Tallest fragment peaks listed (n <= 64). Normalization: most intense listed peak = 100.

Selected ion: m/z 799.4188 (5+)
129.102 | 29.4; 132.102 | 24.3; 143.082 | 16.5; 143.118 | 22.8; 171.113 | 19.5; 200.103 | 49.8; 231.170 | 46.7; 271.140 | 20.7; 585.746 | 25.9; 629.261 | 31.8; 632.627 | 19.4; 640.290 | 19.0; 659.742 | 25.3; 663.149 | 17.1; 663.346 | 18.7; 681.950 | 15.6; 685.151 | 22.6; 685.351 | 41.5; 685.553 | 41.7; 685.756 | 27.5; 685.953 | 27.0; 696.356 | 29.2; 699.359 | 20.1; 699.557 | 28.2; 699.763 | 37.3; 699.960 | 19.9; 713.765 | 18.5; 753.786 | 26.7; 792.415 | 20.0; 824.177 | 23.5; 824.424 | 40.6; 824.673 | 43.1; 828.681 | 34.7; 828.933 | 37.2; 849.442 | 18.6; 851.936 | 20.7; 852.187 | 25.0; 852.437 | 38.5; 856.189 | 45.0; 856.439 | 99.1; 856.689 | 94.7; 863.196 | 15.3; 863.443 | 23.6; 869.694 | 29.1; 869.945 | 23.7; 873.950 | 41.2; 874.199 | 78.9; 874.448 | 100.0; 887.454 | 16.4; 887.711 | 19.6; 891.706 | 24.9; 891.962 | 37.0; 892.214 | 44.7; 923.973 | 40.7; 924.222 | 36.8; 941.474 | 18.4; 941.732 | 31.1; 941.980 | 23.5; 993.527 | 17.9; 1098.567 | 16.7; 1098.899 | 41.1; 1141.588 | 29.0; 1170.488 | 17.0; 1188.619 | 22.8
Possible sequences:
#1 DKHQMAQSEDSPIAMKLKKIC[+57.0215]LKTPVGEEQAAQAVL 60%
Observed mass: 3992.058 Da
Marked peaks:
129.102 | 29.4 <none>; 132.102 | 24.3 <y1>; 143.082 | 16.5 <none>; 143.118 | 22.8 <none>; 171.113 | 19.5 <none>; 200.103 | 49.8 <none>; 231.170 | 46.7 <y2>; 271.140 | 20.7 <none>; 585.746 | 25.9 <b10^2+>; 629.261 | 31.8 <b11^2+>; 632.627 | 19.4 <none>; 640.290 | 19.0 <b5>; 659.742 | 25.3 <none>; 663.149 | 17.1 <none>; 663.346 | 18.7 <none>; 681.950 | 15.6 <none>; 685.151 | 22.6 <none>; 685.351 | 41.5 <none>; 685.553 | 41.7 <none>; 685.756 | 27.5 <none>; 685.953 | 27.0 <none>; 696.356 | 29.2 <none>; 699.359 | 20.1 <none>; 699.557 | 28.2 <none>; 699.763 | 37.3 <none>; 699.960 | 19.9 <none>; 713.765 | 18.5 <none>; 753.786 | 26.7 <none>; 792.415 | 20.0 <none>; 824.177 | 23.5 <none>; 824.424 | 40.6 <none>; 824.673 | 43.1 <none>; 828.681 | 34.7 <none>; 828.933 | 37.2 <none>; 849.442 | 18.6 <none>; 851.936 | 20.7 <none>; 852.187 | 25.0 <none>; 852.437 | 38.5 <none>; 856.189 | 45.0 <none>; 856.439 | 99.1 <none>; 856.689 | 94.7 <none>; 863.196 | 15.3 <none>; 863.443 | 23.6 <none>; 869.694 | 29.1 <none>; 869.945 | 23.7 <none>; 873.950 | 41.2 <none>; 874.199 | 78.9 <none>; 874.448 | 100.0 <none>; 887.454 | 16.4 <none>; 887.711 | 19.6 <none>; 891.706 | 24.9 <none>; 891.962 | 37.0 <none>; 892.214 | 44.7 <none>; 923.973 | 40.7 <none>; 924.222 | 36.8 <none>; 941.474 | 18.4 <none>; 941.732 | 31.1 <none>; 941.980 | 23.5 <none>; 993.527 | 17.9 <b26^3+>; 1098.567 | 16.7 <b29^3+>; 1098.899 | 41.1 <b29^3+ isotope>; 1141.588 | 29.0 <none>; 1170.488 | 17.0 <b10>; 1188.619 | 22.8 <b32^3+>

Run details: Species sampled: Trichoplusia ni. Sample details: strain: High Five cells; material: purified recombinant human UBR4/KCMF1/CALM1 complex with copurified insect proteins; extract: HisTrap affinity and size-exclusion purification. The sample was digested using Asp-N. Run on Orbitrap Exploris 480, fragmented with HCD.